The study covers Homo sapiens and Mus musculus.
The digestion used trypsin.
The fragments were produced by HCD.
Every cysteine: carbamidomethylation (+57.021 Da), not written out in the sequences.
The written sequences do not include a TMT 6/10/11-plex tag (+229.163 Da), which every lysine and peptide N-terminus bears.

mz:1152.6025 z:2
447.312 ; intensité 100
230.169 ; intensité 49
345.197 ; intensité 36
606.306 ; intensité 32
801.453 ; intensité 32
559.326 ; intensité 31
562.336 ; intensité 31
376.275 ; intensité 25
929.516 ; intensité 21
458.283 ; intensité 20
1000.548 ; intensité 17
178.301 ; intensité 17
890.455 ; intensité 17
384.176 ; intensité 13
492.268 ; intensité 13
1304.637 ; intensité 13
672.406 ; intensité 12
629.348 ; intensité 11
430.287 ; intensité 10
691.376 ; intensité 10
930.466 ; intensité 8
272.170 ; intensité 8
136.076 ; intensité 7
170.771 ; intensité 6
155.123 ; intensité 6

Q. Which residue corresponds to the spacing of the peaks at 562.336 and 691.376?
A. Gap: 129.040 | Match: glutamate (E) | Residue mass: 129.043

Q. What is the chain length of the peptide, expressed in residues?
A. Its length is 16 residues.

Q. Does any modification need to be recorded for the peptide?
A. Yes. On the peptide: deamidation on N14.

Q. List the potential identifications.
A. DLTLEQAYSYTVEN[+0.9840]AK
Match confidence: firm, 99%

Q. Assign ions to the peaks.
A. 136.076 Imm-Y, 230.169 whole tag, 345.197 b1, 376.275 y1, 430.287 a2, 447.312 y2, 458.283 b2, 559.326 b3, 562.336 y3, 672.406 b4, 691.376 y4, 801.453 b5, 929.516 b6, 1000.548 b7, 1304.637 y9

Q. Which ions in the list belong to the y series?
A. y1, y2, y3, y4 and y9.

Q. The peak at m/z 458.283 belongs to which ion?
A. m/z 458.283 is labelled b2, which refers to the first 2 residues (DL), charge 1+.